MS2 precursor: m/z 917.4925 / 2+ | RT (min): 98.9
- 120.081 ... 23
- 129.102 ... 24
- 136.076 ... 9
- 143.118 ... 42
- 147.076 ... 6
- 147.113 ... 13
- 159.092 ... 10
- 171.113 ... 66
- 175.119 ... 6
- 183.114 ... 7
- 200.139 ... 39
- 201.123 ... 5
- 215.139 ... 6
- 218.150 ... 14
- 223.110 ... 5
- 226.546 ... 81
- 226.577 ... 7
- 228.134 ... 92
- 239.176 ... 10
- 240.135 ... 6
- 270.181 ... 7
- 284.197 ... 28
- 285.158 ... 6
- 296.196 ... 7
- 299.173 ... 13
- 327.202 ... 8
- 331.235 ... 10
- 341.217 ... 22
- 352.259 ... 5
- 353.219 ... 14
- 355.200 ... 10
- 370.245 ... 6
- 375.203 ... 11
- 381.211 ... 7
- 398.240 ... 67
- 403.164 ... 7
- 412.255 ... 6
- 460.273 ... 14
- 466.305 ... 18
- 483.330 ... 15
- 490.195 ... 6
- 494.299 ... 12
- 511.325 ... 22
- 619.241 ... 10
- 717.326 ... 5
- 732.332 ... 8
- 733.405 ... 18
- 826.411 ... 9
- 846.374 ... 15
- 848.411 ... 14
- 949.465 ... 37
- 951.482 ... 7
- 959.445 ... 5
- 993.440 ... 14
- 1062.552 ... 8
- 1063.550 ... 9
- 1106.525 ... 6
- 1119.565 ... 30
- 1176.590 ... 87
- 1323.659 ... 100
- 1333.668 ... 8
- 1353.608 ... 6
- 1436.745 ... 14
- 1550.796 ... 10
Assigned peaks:
120.081  imm(F)
129.102  y1-H2O
143.118  a2
147.113  y1
171.113  b2
200.139  y2-H2O
201.123  y2-NH3
215.139  internal IT
218.150  y2
228.134  internal LN
284.197  b3
327.202  internal VLN
331.235  y3
341.217  internal LNI
370.245  a4
375.203  internal NIF
381.211  b4-NH3
398.240  b4
403.164  internal C(+57.02)LE
460.273  y4
483.330  a5
490.195  internal ITDC(+57.02)
494.299  b5-NH3
511.325  b5
848.411  y7
949.465  y8
1062.552  y9
1063.550  y9 iso1
1119.565  y10
1176.590  y11
1323.659  y12
1436.745  y13
1550.796  y14
Ranked matches: {"AVLNIFGGITDC(+57.02)LEIAK": 0.99}
Mods: carbamidomethylation on C12; Chemical formula: C82H136N20O25S; Theoretical neutral mass: 1832.9706 Da; Mass error: -0.1 ppm; Share of listed intensity explained: 72%; Backbone bonds with an ion: 13 of 16; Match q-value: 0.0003; Residues the ladder does not order: A1-V2, D11-L13

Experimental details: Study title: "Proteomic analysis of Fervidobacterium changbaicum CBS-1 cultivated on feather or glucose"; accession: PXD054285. Species sampled: Fervidobacterium changbaicum. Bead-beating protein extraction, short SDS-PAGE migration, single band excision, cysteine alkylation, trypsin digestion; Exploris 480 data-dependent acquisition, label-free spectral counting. Digestion: trypsin. Instrument for these spectra: Orbitrap Exploris 480.